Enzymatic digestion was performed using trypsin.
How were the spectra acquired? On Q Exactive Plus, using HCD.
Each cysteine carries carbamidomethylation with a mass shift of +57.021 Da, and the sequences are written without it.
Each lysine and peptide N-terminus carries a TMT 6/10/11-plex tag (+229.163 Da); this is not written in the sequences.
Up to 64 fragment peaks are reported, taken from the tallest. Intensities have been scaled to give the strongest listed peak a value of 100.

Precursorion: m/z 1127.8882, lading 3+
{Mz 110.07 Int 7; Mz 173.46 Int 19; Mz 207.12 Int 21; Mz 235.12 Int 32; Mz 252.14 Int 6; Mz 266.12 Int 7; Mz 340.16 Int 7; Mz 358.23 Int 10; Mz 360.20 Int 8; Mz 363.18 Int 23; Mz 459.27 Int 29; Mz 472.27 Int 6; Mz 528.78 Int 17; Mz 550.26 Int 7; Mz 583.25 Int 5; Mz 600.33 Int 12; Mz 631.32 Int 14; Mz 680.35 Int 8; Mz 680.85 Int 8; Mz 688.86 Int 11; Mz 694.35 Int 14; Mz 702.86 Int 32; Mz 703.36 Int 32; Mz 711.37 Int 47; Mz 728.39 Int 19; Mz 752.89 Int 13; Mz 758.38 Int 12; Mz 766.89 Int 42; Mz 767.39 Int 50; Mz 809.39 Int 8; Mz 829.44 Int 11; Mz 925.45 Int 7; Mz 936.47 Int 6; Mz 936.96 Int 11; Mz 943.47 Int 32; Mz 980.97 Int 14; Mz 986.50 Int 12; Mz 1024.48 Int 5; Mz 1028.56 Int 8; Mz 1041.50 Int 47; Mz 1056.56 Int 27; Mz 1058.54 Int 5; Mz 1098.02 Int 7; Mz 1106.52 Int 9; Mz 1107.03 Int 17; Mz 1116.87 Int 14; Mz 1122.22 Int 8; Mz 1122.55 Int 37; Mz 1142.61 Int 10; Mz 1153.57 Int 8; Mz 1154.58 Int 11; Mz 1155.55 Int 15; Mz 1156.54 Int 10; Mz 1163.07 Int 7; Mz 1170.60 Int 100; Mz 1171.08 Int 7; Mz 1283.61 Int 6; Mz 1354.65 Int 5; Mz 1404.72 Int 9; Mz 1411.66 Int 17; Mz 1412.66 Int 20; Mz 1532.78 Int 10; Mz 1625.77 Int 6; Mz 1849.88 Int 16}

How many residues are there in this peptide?
Residues: 29.

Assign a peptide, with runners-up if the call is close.
- QNQQTNLNPHQPQNVGAQNPGQQGDVQGR, probability 99%

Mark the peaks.
110.07 H immonium; 207.12 internal-PH-28; 235.12 internal-PH; 266.12 internal-HQ; 340.16 internal-PQN; 358.23 b1; 360.20 y3; 363.18 internal-PHQ; 459.27 y4; 472.27 b2; 583.25 internal-PGQQGD; 600.33 b3; 631.32 y6; 694.35 b10-17^2+; 702.86 b10^2+; 703.36 b10^2+ isotope; 728.39 b4; 758.38 b11-17^2+; 766.89 b11^2+; 767.39 b11^2+ isotope; 829.44 b5; 925.45 y18^2+; 936.47 b14^2+; 936.96 b14^2+ isotope; 943.47 b6; 1024.48 y10-17; 1028.56 a7; 1041.50 y10; 1056.56 b7; 1098.02 y21-17^2+; 1106.52 y21^2+; 1107.03 y21^2+ isotope; 1122.22 p-17^3+; 1142.61 a8; 1153.57 b8-17; 1154.58 b8-17 isotope; 1155.55 y11; 1170.60 b8; 1171.08 b19^2+; 1283.61 y12; 1354.65 y13; 1404.72 b10; 1411.66 y14; 1412.66 y14 isotope; 1532.78 b11; 1849.88 y18

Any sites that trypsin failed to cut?
None were missed.